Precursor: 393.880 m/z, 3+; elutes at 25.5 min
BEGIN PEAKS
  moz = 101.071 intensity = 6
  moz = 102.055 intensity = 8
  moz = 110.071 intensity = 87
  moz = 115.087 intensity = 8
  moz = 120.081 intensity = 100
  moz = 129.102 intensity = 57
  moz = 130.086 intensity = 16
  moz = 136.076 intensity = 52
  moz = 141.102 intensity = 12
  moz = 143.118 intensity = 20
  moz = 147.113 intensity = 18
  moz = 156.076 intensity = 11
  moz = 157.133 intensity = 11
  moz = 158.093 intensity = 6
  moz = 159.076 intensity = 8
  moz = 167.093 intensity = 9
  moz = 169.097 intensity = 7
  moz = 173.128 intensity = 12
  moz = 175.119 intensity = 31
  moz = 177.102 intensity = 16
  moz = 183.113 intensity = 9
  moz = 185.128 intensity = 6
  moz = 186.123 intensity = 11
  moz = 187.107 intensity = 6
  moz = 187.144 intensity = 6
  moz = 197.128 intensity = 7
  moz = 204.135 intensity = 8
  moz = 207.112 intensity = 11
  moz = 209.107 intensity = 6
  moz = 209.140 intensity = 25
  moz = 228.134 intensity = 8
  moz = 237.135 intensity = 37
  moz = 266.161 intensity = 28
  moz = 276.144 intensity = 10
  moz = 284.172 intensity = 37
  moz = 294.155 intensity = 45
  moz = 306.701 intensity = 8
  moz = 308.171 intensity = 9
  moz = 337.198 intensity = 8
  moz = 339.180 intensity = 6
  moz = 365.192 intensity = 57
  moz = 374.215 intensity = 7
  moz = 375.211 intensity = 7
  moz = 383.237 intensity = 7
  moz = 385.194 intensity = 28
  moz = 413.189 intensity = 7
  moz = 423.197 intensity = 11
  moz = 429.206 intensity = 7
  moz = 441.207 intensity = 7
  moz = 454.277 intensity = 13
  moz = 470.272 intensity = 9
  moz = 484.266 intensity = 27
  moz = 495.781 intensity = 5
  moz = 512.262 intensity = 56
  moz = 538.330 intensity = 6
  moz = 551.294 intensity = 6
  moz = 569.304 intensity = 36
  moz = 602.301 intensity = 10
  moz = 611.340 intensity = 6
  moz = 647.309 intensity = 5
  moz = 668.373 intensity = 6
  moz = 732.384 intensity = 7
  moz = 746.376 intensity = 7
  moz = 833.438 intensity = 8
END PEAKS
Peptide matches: {"HVGAFVDAVHK": "99%"}
Mods: none
Chemical formula: C54H82N16O14
Calculated monoisotopic mass: 1178.6196 Da
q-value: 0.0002
Source protein: Uroporphyrinogen decarboxylase (UROD, A0A3Q2I0X0)
Protein positions: 441-451
Organism: Equus caballus
Assignments:
110.07 immonium H
120.08 immonium F
129.10 y1-H2O
130.09 y1-NH3
147.11 y1
209.14 a2
228.13 internal VGA
237.14 b2
266.16 a3
276.14 b3-H2O
284.17 y2
294.16 b3
308.17 internal AVH
337.20 a4
365.19 b4
383.24 y3
423.20 internal DAVH
454.28 y4
484.27 a5
512.26 b5
551.29 y5-H2O
569.30 y5
668.37 y6

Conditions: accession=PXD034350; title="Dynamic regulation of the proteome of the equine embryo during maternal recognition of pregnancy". Material from Equus caballus was analysed. Sample details: material: embryo (conceptus). Proteins were subjected to digestion with trypsin. Data were collected with HCD fragmentation on Q Exactive HF.